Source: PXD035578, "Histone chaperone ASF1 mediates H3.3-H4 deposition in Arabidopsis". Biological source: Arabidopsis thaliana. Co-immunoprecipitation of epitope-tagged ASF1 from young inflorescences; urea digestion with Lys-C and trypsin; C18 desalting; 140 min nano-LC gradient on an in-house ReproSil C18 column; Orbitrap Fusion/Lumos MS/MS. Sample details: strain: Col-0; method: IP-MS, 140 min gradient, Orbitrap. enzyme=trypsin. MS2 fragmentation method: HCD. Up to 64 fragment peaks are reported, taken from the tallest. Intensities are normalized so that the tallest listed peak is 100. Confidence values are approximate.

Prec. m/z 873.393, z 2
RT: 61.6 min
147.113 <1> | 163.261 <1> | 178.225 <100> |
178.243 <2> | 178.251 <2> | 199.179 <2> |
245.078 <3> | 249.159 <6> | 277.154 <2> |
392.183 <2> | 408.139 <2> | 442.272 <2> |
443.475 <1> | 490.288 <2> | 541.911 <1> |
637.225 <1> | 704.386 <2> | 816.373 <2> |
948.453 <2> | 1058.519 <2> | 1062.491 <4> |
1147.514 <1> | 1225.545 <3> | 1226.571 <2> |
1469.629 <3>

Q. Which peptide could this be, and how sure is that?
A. IYDEYNDEDVELTK
Probability correct: 0.99

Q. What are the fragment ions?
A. 147.113 y1, 249.159 a2, 277.154 b2, 392.183 b3, 490.288 y4, 704.386 y6, 948.453 y8, 1062.491 y9, 1225.545 y10, 1469.629 y12

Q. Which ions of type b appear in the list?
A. b2 and b3.

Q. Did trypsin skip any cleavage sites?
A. None were missed.

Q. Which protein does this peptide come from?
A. Ribosome biogenesis protein BOP1 homolog (BOP1, F4IH25), residues 197 to 210; the same sequence is also encoded elsewhere (other genes: 4).

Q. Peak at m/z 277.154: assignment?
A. The identity of the m/z 277.154 peak is b2: the first 2 residues (IY), charge 1+.